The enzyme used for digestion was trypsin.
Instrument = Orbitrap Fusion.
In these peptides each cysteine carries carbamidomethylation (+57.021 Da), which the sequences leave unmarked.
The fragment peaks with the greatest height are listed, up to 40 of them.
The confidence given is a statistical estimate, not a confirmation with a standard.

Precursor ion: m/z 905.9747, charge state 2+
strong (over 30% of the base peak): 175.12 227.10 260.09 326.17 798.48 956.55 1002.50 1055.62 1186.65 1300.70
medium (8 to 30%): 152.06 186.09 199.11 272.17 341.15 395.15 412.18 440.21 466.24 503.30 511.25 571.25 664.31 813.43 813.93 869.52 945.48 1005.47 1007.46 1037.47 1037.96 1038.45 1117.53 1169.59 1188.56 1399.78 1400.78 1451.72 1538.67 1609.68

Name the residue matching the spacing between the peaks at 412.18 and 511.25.
The gap comes to 99.07. The residue that fits is valine (V), residue mass 99.07.

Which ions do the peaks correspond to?
y1 +R 175.12
y4 +AKE 503.30
y7 +PVV 798.48
y8 +A 869.52
y9 +S 956.55
y10 +V 1055.62
y11 +M 1186.65
y12 +N 1300.70
y13 +V 1399.78
y15^2 +PE 813.43
b2 +AN 186.09
b4 +PE 412.18
b5 +V 511.25
b4-NH3 395.15
PE-CO internal 199.11
PE internal 227.10
PEV internal 326.17
NPE internal 341.15
NPEV internal 440.21
PEVNM internal 571.25
y15^2 M+1 813.93
y13 M+1 1400.78

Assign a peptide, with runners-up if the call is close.
ANPEVNMVSAPVVAKER
Match confidence: secure, 99%
Other candidates: none in contention

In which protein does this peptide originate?
D-3-phosphoglycerate dehydrogenase (serA, Q5LN57, Ruegeria pomeroyi), residues 380 to 396.

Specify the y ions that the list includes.
y1, y4, y7, y8, y9, y10, y11, y12, y13 and y15.

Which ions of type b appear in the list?
b2, b4 and b5.

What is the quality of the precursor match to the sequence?
Against the calculated m/z of 905.9776, the error is -3.2 ppm.